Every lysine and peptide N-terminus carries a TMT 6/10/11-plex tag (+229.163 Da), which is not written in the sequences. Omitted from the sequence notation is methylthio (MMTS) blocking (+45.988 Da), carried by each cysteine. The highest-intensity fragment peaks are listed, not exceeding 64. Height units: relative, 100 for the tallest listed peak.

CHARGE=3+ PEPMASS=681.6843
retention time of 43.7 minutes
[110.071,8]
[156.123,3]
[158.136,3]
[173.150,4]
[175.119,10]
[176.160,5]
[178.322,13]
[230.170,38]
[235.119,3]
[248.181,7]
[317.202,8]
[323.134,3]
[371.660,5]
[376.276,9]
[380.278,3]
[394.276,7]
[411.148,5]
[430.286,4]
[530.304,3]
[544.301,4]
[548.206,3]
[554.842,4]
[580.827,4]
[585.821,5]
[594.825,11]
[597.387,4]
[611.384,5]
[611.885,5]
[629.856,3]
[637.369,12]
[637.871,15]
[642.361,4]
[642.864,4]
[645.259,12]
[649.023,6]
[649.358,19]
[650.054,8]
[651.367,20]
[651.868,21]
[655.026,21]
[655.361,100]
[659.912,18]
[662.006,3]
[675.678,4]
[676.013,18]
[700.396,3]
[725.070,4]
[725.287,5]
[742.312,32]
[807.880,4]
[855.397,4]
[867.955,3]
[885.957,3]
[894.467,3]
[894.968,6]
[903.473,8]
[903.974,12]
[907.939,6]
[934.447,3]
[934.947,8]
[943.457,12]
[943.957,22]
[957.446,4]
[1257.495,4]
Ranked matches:
1. SIKGY(ph)TLPPHCSR (99%)
Modifications: phosphorylation on Y5 | Precursor error: +3.0 ppm | Share of listed intensity explained: 39% | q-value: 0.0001 | From protein: Creatine kinase M-type (Ckm, P07310) | Location: 136-148 | Protein's organism: Mus musculus | Precursor neutral mass: 2042.031 Da
Identified fragments:
[110.071,8] "immonium H"
[156.123,3] "unassigned"
[158.136,3] "unassigned"
[173.150,4] "unassigned"
[175.119,10] "y1"
[176.160,5] "unassigned"
[178.322,13] "unassigned"
[230.170,38] "whole tag"
[235.119,3] "unassigned"
[248.181,7] "unassigned"
[317.202,8] "b1"
[323.134,3] "y5^2"
[371.660,5] "y6^2"
[376.276,9] "unassigned"
[380.278,3] "unassigned"
[394.276,7] "b3^2"
[411.148,5] "y3"
[430.286,4] "b2"
[530.304,3] "unassigned"
[544.301,4] "b5^2"
[548.206,3] "y4"
[554.842,4] "unassigned"
[580.827,4] "unassigned"
[585.821,5] "b6-H2O^2"
[594.825,11] "b6^2"
[597.387,4] "unassigned"
[611.384,5] "unassigned"
[611.885,5] "unassigned"
[629.856,3] "unassigned"
[637.369,12] "unassigned"
[637.871,15] "unassigned"
[642.361,4] "b7-H2O^2"
[642.864,4] "b7-H2O^2 13C"
[645.259,12] "y5"
[649.023,6] "parent-H3PO4^3"
[649.358,19] "unassigned"
[650.054,8] "unassigned"
[651.367,20] "b7^2"
[651.868,21] "b7^2 13C"
[655.026,21] "unassigned"
[655.361,100] "unassigned"
[659.912,18] "unassigned"
[662.006,3] "unassigned"
[675.678,4] "parent-H2O^3"
[676.013,18] "parent-NH3^3"
[700.396,3] "unassigned"
[725.070,4] "unassigned"
[725.287,5] "y6-NH3"
[742.312,32] "y6"
[807.880,4] "unassigned"
[855.397,4] "y7"
[867.955,3] "unassigned"
[885.957,3] "unassigned"
[894.467,3] "unassigned"
[894.968,6] "unassigned"
[903.473,8] "unassigned"
[903.974,12] "unassigned"
[907.939,6] "unassigned"
[934.447,3] "unassigned"
[934.947,8] "unassigned"
[943.457,12] "unassigned"
[943.957,22] "unassigned"
[957.446,4] "unassigned"
[1257.495,4] "unassigned"

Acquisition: Sample species: Mus musculus. Experimental condition: strain: C57BL/6J; material: quadriceps muscle; extract: TiO2 phosphopeptide enrichment (acetyl-lysine flow-through); sex: male; mixed groups: young, aged, aged + Corylin, pooled reference. Proteins were digested with trypsin. Instrument for these spectra: Orbitrap Fusion Lumos.